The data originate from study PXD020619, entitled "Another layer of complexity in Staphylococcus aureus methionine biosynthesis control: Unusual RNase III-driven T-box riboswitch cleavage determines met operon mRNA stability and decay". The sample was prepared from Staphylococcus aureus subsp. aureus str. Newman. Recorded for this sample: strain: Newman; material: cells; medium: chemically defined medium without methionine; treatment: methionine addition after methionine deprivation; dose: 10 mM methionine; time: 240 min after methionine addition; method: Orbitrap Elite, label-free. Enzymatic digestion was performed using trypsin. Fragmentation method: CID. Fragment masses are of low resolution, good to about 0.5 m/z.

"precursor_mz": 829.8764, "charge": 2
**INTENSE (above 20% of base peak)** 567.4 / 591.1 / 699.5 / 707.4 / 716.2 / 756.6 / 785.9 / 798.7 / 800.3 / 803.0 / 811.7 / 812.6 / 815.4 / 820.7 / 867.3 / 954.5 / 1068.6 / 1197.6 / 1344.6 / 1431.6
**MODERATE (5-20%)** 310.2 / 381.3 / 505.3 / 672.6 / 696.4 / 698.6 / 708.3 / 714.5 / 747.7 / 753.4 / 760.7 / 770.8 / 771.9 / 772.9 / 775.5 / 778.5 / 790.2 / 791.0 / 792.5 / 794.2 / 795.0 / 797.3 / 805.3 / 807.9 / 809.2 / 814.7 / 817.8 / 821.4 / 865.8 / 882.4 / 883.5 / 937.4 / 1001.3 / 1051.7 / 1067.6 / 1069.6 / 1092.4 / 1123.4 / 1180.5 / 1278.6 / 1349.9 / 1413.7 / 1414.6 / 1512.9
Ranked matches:
1. [Carbamidomethyl]-GISFENSNGEWAYK | 0.80
Measured neutral mass: 1657.738 Da
Peak annotations: 310.2 is y2, 381.3 is y3, 567.4 is y4, 696.4 is y5, 716.2 is y12^2, 753.4 is y6, 772.9 is y13^2, 775.5 is b7-NH3, 792.5 is b7, 820.7 is parent-H2O^2, 867.3 is y7, 937.4 is y8-NH3, 954.5 is y8, 1068.6 is y9, 1069.6 is y9 iso1, 1092.4 is b10, 1180.5 is y10-NH3, 1197.6 is y10, 1278.6 is b11, 1344.6 is y11, 1413.7 is y12-H2O, 1414.6 is y12-NH3, 1431.6 is y12, 1512.9 is b13